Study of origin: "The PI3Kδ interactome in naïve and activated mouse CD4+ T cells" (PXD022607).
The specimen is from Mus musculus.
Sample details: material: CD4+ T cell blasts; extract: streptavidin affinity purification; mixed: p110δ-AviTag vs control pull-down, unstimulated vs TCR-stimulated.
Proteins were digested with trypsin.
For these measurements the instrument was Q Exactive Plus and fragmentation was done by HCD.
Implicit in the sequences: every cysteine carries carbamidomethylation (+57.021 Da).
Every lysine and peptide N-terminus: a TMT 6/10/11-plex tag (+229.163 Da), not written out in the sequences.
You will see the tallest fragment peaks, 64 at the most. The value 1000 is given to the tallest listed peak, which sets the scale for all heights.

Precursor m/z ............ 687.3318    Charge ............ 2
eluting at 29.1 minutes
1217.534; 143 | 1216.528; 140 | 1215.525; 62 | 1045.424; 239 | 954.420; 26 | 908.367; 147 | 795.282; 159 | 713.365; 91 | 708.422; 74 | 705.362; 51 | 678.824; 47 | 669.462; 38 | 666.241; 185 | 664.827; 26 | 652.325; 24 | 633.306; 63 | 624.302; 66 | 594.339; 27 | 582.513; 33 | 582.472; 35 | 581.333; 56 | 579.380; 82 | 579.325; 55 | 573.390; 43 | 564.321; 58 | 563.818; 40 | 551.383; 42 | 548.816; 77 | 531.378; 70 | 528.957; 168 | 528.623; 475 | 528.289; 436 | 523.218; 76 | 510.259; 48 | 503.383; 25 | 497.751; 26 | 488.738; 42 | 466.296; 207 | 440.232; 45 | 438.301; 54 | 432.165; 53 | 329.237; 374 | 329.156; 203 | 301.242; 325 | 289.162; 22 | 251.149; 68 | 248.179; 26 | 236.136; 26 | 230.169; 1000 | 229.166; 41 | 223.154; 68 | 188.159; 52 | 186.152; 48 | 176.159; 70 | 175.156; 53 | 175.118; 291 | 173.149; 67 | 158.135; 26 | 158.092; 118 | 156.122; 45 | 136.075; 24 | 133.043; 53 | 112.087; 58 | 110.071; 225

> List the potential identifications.
VHLEGCCGGR (99%)

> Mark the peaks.
175.118 (y1), 289.162 (y3), 666.241 (y6), 795.282 (y7), 908.367 (y8), 1045.424 (y9), 523.218 (y9(2+)), 329.237 (b1), 466.296 (b2), 579.380 (b3), 708.422 (b4), 158.092 (y1-NH3), 432.165 (y4-NH3), 301.242 (a1), 438.301 (a2), 551.383 (a3), 678.824 (prec-NH3(2+)), 110.071 (immonium H), 112.087 (immonium R-NH3), 133.043 (immonium C(cam)), 230.169 (tag ion)

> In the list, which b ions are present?
b1, b2, b3 and b4.